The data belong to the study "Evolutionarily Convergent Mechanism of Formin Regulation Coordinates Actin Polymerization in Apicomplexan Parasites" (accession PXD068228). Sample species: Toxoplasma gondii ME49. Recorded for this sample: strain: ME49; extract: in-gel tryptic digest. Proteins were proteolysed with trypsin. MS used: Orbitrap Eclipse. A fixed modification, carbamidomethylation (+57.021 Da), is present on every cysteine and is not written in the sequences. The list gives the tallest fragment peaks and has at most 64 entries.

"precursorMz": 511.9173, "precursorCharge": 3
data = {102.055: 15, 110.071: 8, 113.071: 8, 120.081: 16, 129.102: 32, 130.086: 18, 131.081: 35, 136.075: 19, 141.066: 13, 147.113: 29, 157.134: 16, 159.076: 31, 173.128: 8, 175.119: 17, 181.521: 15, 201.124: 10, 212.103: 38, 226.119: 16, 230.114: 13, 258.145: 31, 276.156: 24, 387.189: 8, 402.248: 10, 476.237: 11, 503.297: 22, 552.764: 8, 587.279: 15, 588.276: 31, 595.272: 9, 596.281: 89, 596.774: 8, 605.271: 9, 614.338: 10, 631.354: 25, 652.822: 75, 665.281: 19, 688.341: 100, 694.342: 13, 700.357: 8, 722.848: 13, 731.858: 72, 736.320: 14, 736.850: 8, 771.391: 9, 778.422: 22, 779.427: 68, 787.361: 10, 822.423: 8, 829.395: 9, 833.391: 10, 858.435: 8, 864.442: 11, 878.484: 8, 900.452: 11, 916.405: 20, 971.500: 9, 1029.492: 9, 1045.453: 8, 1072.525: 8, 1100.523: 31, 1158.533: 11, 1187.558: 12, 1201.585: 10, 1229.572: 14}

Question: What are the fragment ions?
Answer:
147.113,y(1)
276.156,y(2)
476.237,y(4)
833.391,y(7)
552.764,y(9)^2
596.281,y(10)^2
652.822,y(11)^2
688.341,y(12)^2
731.858,y(13)^2
159.076,b(2)
230.114,b(3)
129.102,y(1)-H2O
130.086,y(1)-NH3
258.145,y(2)-H2O
387.189,y(3)-H2O
722.848,y(13)-H2O^2
141.066,b(2)-H2O
212.103,b(3)-H2O
131.081,a(2)
173.128,LS-CO internal
201.124,LS internal
102.055,imm E

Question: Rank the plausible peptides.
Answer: {"ASALSDRLDEAEEK": "99%"}
Likely interfering peptide: GSVFQTGVAR (2+), giving y(1) 175.119, y(4) 402.248, y(5) 503.297, y(6) 631.354, y(7) 778.422